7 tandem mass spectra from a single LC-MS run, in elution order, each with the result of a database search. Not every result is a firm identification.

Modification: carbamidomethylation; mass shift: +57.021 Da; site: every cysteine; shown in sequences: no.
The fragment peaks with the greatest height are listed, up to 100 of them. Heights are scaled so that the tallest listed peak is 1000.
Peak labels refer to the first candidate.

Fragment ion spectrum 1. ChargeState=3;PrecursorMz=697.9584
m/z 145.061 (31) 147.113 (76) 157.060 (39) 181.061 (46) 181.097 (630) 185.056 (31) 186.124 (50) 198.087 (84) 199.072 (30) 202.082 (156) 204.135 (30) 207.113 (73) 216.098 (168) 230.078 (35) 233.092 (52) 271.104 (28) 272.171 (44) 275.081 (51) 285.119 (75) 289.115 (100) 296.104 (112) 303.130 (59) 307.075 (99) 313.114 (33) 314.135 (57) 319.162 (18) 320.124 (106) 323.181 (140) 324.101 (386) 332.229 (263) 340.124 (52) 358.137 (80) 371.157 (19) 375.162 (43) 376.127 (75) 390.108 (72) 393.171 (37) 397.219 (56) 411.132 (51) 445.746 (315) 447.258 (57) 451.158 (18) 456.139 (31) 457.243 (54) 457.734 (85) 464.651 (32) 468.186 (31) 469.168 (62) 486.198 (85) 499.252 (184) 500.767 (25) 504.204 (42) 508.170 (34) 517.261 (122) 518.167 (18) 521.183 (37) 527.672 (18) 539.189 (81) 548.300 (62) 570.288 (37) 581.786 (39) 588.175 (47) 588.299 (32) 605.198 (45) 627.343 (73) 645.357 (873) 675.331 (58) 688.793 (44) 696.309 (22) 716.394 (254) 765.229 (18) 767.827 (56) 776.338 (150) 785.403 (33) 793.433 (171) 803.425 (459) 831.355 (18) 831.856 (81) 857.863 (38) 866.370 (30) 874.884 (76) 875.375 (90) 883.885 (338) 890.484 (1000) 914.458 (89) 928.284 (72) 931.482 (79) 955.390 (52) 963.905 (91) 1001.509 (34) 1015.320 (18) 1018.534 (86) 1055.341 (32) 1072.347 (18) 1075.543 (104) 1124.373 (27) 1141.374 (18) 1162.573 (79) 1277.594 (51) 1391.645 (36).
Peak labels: no ion series assigned
Candidates: no confident match

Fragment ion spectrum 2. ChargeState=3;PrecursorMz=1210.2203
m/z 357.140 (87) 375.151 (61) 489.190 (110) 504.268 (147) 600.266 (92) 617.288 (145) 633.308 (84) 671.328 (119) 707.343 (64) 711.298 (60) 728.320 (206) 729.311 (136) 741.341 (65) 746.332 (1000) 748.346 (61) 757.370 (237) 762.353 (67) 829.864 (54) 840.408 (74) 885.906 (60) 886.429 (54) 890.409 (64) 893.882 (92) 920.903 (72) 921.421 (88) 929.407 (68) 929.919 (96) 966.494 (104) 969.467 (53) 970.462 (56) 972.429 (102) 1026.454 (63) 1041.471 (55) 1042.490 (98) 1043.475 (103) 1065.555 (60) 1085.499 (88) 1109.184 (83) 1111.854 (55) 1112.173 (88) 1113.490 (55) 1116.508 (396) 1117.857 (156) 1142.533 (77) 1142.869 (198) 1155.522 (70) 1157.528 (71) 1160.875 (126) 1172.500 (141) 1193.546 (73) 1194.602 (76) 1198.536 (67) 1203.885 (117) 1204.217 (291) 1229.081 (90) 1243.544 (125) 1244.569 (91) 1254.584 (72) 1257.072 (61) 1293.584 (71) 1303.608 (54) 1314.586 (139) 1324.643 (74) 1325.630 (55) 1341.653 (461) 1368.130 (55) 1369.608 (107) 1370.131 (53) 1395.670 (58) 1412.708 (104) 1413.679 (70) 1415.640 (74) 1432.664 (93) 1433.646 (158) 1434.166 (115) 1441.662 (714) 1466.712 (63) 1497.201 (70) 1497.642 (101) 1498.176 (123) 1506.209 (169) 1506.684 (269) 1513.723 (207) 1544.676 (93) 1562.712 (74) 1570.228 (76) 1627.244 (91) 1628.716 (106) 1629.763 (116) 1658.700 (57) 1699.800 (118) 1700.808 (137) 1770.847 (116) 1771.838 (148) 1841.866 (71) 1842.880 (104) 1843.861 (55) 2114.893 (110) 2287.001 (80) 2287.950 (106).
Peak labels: 357.140 b4-H2O+ | 375.151 b4+ | 489.190 b5+ | 504.268 y4+ | 600.266 b6-NH3+ | 617.288 b6+ | 633.308 y5+ | 671.328 y11++ | 728.320 b7-H2O+ | 729.311 b7-NH3+ | 741.341 internal-PEQEEK | 746.332 b7+ | 757.370 y13++ | 762.353 y6+ | 829.864 b16++ | 885.906 y16++ | 890.409 y7+ | 893.882 b17++ | 920.903 b18-NH3++ | 929.407 b18++ | 972.429 b9+ | 1026.454 b10-NH3+ | 1042.490 y19++ | 1043.475 b10+ | 1116.508 y9+ | 1142.533 y32+++ | 1142.869 y32+++ M+1 | 1157.528 y21++ | 1172.500 b11+ | 1203.885 p-H2O+++ | 1204.217 p-NH3+++ | 1243.544 b12+ | 1314.586 b13+ | 1324.643 y11-NH3+ | 1341.653 y11+ | 1369.608 b27++ | 1395.670 y12-NH3+ | 1412.708 y12+ | 1415.640 b14+ | 1432.664 y27-H2O++ | 1433.646 b28++ | 1441.662 y27++ | 1497.201 y28-H2O++ | 1497.642 y28-NH3++ | 1498.176 b29++ | 1506.209 y28++ | 1513.723 y13+ | 1544.676 b15+ | 1562.712 b30++ | 1570.228 y29++ | 1627.244 y30++ | 1658.700 b16+ | 1699.800 y15+ | 1700.808 y15+ M+1 | 1770.847 y16+ | 1771.838 y16+ M+1 | 1841.866 y17+ | 1842.880 y17+ M+1 | 2114.893 b21+ | 2287.001 b23+
Candidates:
* SDTANKEPEAEAATENQAAADTAPKPEQEEKVEE as its M+1 isotope 99%

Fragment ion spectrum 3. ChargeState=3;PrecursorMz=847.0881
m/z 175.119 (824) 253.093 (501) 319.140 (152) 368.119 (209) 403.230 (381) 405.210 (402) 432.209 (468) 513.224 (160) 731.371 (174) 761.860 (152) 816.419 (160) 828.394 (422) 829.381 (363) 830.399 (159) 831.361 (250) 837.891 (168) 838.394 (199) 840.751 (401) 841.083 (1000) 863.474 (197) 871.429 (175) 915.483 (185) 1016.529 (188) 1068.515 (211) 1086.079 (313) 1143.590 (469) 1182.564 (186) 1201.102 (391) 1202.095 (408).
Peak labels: 175.119 y1+ | 253.093 b2+ | 368.119 b3+ | 403.230 y3+ | 731.371 y14++ | 761.860 b15++ | 816.419 y7+ | 840.751 p-H2O+++ | 841.083 p-NH3+++ | 915.483 y8+ | 1016.529 y9+ | 1068.515 b21++ | 1086.079 y21++ | 1143.590 y22++ | 1182.564 b23++ | 1201.102 y23++
Candidates:
* HDDSAQVRPAPGPGHTVNLADLDR as its M+1 isotope 90%

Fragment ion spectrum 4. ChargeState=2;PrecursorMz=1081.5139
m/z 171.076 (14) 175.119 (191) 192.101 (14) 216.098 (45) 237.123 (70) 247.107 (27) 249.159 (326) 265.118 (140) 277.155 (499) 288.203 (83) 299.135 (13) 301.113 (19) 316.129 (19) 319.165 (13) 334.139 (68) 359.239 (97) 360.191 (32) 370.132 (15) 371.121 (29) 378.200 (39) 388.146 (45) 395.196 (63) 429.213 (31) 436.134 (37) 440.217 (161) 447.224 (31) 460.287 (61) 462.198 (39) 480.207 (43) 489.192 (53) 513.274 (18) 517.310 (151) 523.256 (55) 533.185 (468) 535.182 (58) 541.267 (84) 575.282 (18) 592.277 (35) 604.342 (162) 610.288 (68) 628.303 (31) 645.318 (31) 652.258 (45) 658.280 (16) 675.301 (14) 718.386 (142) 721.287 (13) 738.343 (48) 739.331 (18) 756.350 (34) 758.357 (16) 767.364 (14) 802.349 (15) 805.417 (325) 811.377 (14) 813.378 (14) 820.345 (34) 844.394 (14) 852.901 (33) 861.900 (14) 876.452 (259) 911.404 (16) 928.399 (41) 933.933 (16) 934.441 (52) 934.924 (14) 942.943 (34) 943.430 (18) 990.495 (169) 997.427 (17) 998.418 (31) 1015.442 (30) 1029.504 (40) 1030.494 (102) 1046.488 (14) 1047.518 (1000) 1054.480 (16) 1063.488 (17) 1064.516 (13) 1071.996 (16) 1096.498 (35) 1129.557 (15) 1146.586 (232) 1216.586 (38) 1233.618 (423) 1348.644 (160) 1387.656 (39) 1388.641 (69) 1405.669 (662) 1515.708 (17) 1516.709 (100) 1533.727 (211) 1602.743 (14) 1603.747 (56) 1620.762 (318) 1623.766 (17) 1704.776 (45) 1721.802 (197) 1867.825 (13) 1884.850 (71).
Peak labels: 175.119 y1+ | 216.098 internal-SQ | 237.123 internal-YT-CO | 247.107 internal-YT-H2O | 249.159 a2+ | 265.118 internal-YT | 277.155 b2+ | 288.203 y2+ | 301.113 internal-QGD | 359.239 y3+ | 360.191 internal-LYT-H2O | 378.200 internal-LYT | 388.146 internal-SQGD | 440.217 b3+ | 460.287 y4+ | 480.207 internal-YTSQ | 513.274 a4+ | 517.310 y5+ | 523.256 b4-H2O+ | 541.267 b4+ | 604.342 y6+ | 610.288 b5-H2O+ | 628.303 b5+ | 718.386 y7+ | 738.343 b6-H2O+ | 739.331 b6-NH3+ | 756.350 b6+ | 758.357 y16-H2O++ | 767.364 y16++ | 805.417 y8+ | 813.378 b7+ | 852.901 y18-NH3++ | 876.452 y9+ | 928.399 b8+ | 933.933 y19-H2O++ | 934.441 y19-H2O++ M+1 | 942.943 y19++ | 990.495 y10+ | 997.427 b9-H2O+ | 998.418 b9-NH3+ | 1015.442 b9+ | 1029.504 y11-H2O+ | 1030.494 y11-NH3+ | 1047.518 y11+ | 1071.996 p-H2O++ | 1096.498 b10-H2O+ | 1129.557 y12-NH3+ | 1146.586 y12+ | 1216.586 y13-NH3+ | 1233.618 y13+ | 1348.644 y14+ | 1387.656 y15-H2O+ | 1388.641 y15-NH3+ | 1405.669 y15+ | 1515.708 y16-H2O+ | 1516.709 y16-NH3+ | 1533.727 y16+ | 1602.743 y17-H2O+ | 1603.747 y17-NH3+ | 1620.762 y17+ | 1704.776 y18-NH3+ | 1721.802 y18+ | 1867.825 y19-NH3+ | 1884.850 y19+
Candidates:
* YLYTSQGDSVGNASNSGTALR as its M+1 isotope 99%

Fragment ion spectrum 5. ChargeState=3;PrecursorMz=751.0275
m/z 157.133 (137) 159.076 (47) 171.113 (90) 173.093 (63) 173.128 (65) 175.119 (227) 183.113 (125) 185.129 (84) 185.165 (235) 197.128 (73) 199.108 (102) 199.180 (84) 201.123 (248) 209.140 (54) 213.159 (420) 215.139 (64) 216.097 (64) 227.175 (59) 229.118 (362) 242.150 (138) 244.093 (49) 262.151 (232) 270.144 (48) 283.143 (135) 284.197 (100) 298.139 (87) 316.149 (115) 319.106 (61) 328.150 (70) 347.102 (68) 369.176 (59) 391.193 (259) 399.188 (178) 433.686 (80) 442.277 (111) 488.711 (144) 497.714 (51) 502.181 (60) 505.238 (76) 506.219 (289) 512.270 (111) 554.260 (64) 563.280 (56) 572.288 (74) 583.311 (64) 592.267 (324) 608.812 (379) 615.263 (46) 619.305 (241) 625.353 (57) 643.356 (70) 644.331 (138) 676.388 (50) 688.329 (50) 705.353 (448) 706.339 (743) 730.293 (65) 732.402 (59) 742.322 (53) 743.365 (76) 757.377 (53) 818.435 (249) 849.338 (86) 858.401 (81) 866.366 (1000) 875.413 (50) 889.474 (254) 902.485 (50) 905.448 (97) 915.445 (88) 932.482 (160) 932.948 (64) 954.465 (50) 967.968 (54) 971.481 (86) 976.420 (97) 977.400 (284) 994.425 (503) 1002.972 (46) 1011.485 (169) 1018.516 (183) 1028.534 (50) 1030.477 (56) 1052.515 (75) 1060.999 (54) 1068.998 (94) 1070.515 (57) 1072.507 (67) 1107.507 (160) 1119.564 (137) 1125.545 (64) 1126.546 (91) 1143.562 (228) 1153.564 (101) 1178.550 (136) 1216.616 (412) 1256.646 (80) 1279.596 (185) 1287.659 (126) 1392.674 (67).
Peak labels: 157.133 internal-AL-CO | 159.076 internal-SA | 173.093 internal-TA | 175.119 y1+ | 185.129 internal-AL | 197.128 internal-IT-H2O | 201.123 a2+ | 215.139 internal-IT | 229.118 b2+ | 242.150 internal-LQ | 262.151 y2+ | 298.139 b3-H2O+ | 316.149 b3+ | 369.176 b4-H2O+ | 391.193 y3+ | 433.686 y7++ | 488.711 y8-H2O++ | 497.714 y8++ | 506.219 y4+ | 554.260 y9++ | 563.280 b11-H2O++ | 572.288 b11++ | 615.263 b6+ | 619.305 y5+ | 688.329 y6-H2O+ | 706.339 y6+ | 730.293 b7+ | 849.338 y7-NH3+ | 858.401 b8+ | 866.366 y7+ | 875.413 y15++ | 954.465 b9-NH3+ | 967.968 y17++ | 971.481 b9+ | 976.420 y8-H2O+ | 977.400 y8-NH3+ | 994.425 y8+ | 1002.972 y18-NH3++ | 1011.485 y18++ | 1068.998 y19++ | 1107.507 y9+ | 1125.545 b11-H2O+ | 1126.546 b11-NH3+ | 1143.562 b11+ | 1178.550 y10+ | 1256.646 b12+ | 1279.596 y11+ | 1392.674 y12+
Candidates:
* LDSANNDKITALQCSLDESR as its M+1 isotope 99%

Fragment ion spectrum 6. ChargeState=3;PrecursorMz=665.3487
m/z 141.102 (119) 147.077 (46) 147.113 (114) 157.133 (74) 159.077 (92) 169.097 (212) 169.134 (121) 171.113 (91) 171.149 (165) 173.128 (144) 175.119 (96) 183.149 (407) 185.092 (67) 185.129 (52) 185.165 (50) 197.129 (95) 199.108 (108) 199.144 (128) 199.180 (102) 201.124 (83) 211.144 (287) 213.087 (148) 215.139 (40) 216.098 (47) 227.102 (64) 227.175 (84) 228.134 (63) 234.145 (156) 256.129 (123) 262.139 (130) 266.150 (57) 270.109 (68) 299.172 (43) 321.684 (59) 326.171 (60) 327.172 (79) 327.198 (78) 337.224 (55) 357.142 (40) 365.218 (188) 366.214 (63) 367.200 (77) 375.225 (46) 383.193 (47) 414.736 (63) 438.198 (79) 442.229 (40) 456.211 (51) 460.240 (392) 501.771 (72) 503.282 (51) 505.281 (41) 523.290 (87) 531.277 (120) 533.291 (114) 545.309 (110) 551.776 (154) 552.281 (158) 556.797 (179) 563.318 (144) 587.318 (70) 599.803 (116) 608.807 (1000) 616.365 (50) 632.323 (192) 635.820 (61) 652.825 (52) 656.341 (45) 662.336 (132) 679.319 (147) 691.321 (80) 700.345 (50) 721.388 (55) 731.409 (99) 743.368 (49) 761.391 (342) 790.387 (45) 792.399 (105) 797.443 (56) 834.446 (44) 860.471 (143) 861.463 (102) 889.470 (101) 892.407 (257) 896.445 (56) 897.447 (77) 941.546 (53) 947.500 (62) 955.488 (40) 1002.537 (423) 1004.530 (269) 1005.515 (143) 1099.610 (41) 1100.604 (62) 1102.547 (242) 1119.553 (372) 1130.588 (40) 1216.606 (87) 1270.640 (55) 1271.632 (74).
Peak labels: 147.113 y1+ | 159.077 b2+ | 228.134 a3+ | 234.145 y2+ | 256.129 b3+ | 266.150 internal-PAP | 365.218 internal-PAPV | 367.200 internal-PTPA | 438.198 y8-NH3++ | 442.229 y4-H2O+ | 460.240 y4+ | 505.281 b6-H2O+ | 523.290 b6+ | 531.277 y5+ | 551.776 y10++ | 552.281 y10++ M+1 | 563.318 internal-PAPVPT | 632.323 y6+ | 635.820 y12++ | 721.388 b8+ | 889.470 b10+ | 892.407 y8+ | 1099.610 b12+ | 1102.547 y10+ | 1270.640 y12+
Candidates:
* SAPAPVPTPAPLMETAPESK as its M+3 isotope 99%

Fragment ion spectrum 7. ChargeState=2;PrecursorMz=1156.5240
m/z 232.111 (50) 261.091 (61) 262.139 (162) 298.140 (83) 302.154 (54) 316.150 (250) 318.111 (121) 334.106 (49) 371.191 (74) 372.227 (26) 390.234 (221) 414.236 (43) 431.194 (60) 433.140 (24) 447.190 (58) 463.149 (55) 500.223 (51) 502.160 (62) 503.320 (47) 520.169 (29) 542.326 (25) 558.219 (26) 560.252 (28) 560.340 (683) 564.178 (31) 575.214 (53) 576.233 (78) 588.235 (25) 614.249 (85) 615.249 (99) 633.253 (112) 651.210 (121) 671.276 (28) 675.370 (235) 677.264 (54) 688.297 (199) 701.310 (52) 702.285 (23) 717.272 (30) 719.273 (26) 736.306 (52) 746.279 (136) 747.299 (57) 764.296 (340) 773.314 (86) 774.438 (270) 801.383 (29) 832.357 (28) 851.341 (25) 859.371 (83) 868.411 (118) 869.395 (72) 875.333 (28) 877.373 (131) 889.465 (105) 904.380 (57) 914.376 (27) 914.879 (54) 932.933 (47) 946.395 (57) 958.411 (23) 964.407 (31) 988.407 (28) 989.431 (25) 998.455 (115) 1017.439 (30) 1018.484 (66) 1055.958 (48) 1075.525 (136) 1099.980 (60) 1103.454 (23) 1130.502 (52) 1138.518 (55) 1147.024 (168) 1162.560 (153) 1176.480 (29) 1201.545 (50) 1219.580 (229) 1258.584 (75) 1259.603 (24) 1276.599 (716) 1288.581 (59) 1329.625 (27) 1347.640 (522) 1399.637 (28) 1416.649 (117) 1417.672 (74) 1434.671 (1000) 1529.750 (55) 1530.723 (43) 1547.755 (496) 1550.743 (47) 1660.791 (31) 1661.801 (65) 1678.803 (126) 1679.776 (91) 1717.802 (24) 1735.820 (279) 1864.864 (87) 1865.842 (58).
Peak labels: 261.091 internal-ME | 262.139 y2+ | 298.140 b3-H2O+ | 302.154 internal-GML | 316.150 b3+ | 318.111 internal-MEG | 334.106 internal-SDM | 372.227 y3-H2O+ | 390.234 y3+ | 414.236 internal-DGLK | 431.194 internal-EGML | 433.140 internal-DMEG | 447.190 b4+ | 463.149 internal-SDME | 503.320 y4+ | 542.326 y5-H2O+ | 558.219 b5-H2O+ | 560.340 y5+ | 576.233 b5+ | 615.249 b6-H2O+ | 633.253 b6+ | 675.370 y6+ | 746.279 b7-H2O+ | 764.296 b7+ | 774.438 y7+ | 859.371 b8-H2O+ | 868.411 y18++ | 877.373 b8+ | 889.465 y8+ | 932.933 y19++ | 946.395 b9-H2O+ | 964.407 b9+ | 998.455 y20++ | 1017.439 b10-H2O+ | 1055.958 y21++ | 1075.525 y10+ | 1147.024 p-H2O++ | 1162.560 y11+ | 1219.580 y12+ | 1258.584 y13-H2O+ | 1276.599 y13+ | 1329.625 y14-H2O+ | 1347.640 y14+ | 1416.649 y15-H2O+ | 1434.671 y15+ | 1529.750 y16-H2O+ | 1530.723 y16-NH3+ | 1547.755 y16+ | 1660.791 y17-H2O+ | 1661.801 y17-H2O+ M+1 | 1678.803 y17+ | 1717.802 y18-H2O+ | 1735.820 y18+ | 1864.864 y19+
Candidates:
* LSDMEGMLSAGGSGEDVDGLKDK as its M+1 isotope 99%

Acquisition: The sample under study is from Giardia lamblia ATCC 50803. Sample conditions: material: trophozoite cells; medium: TYI-S-33; strain: WB-C6; genotype: parental, metronidazole sensitive. The protease used was trypsin. Spectra from Q Exactive Plus, fragmentation method HCD.